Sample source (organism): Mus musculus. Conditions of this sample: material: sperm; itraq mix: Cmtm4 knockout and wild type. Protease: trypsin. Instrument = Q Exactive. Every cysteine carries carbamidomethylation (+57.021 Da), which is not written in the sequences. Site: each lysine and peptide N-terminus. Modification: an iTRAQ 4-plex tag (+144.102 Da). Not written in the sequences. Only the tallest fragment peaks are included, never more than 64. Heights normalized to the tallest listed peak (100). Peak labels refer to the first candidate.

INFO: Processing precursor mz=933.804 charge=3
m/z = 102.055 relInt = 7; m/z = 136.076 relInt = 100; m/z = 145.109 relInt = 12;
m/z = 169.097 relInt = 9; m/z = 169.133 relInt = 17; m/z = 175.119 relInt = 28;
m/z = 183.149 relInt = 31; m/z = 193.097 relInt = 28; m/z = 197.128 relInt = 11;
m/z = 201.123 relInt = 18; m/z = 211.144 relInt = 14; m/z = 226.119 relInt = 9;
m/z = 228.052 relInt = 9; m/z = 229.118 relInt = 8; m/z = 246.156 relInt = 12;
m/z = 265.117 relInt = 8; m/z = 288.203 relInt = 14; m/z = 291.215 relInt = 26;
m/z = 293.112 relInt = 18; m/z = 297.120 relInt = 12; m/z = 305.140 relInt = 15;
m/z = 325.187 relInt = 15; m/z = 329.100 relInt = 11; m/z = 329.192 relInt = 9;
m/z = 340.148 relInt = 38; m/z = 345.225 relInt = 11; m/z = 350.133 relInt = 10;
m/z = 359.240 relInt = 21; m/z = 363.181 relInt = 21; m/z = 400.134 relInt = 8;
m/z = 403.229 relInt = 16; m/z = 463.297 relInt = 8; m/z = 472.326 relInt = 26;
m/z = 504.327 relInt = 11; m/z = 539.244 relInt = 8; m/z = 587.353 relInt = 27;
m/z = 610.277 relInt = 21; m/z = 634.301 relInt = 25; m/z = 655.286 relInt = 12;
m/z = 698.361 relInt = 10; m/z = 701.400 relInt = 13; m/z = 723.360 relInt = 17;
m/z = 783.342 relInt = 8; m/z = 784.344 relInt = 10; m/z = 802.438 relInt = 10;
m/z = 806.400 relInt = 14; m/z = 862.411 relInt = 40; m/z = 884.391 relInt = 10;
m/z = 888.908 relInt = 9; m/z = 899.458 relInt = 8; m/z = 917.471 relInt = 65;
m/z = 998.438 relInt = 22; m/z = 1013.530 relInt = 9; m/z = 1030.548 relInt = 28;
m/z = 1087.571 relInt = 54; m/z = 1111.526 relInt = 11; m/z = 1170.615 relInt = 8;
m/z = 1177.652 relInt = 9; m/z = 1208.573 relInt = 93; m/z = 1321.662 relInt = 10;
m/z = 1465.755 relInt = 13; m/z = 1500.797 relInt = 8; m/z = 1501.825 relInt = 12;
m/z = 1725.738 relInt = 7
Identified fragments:
| m/z | ion |
|---|---|
| 175.119 | y1 |
| 363.181 | y3 |
| 655.286 | y5 |
| 783.342 | y6 |
| 884.391 | y7 |
| 998.438 | y8 |
| 1111.526 | y9 |
| 1208.573 | y10 |
| 1321.662 | y11 |
| 246.156 | b1 |
| 359.240 | b2 |
| 472.326 | b3 |
| 587.353 | b4 |
| 701.400 | b5 |
| 802.438 | b6 |
| 917.471 | b7 |
| 1030.548 | b8 |
| 1087.571 | b9 |
| 899.458 | b7-H2O |
| 1013.530 | b8-NH3 |
| 183.149 | internal-LP-CO |
| 201.123 | internal-ID-CO |
| 211.144 | internal-LP |
| 229.118 | internal-ID |
| 265.117 | internal-YE-CO |
| 293.112 | internal-YE |
| 325.187 | internal-PIN |
| 350.133 | internal-GYE |
| 102.055 | imm(E) |
| 136.076 | imm(Y) |
| 145.109 | cleaved tag |
Candidate sequences:
* TIIDNTDLGYEVLPINTQYEGMR - almost certain, 99%
Modified residues: only the fixed ones
Elemental formula: C120[13C]3H195N30[15N]O41S
Theoretical neutral mass: 2798.3918 Da
Share of listed intensity explained: 60%
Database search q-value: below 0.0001
Protein's organism: Mus musculus